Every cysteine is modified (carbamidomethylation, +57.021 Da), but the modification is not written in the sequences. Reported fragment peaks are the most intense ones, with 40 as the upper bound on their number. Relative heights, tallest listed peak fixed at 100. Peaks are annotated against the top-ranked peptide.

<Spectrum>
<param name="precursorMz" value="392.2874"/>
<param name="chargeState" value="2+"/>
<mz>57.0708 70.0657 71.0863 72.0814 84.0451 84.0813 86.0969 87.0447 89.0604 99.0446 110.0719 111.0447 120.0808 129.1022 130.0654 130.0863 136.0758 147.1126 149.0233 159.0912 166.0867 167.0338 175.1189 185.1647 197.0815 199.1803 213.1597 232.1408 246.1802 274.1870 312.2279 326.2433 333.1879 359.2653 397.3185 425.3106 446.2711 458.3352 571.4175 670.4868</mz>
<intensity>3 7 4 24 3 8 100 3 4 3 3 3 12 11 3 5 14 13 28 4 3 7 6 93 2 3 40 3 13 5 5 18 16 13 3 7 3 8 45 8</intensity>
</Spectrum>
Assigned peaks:
Imm-L/I 86.0969
a2 185.1647
y5 571.4175
b2 213.1597
Imm-V 72.0814
b3 326.2433
y1 147.1126
y2 246.1802
y3 359.2653
y1-H2O 129.1022
Imm-K-NH3 84.0813
y4 458.3352
y6 670.4868
b4 425.3106
y1-NH3 130.0863
internal VLV 312.2279
a4 397.3185
Possible sequences: {"LVLVLVK": "likely", "IVIVLVK": "long shot"}
Observed mass: 782.560 Da

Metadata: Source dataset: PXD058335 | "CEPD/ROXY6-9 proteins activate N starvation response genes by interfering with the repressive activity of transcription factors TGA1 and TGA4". In terms of species, the sample is from Arabidopsis thaliana. Conditions of this sample: strain: Col-0; material: root; treatment: biotin 150 µM, 1 h; extract: streptavidin pull-down of biotinylated proteins. Digestion: trypsin. Measurements were performed with Q Exactive HF as the instrument. Charge deconvolution was applied to those fragments whose charge was readable.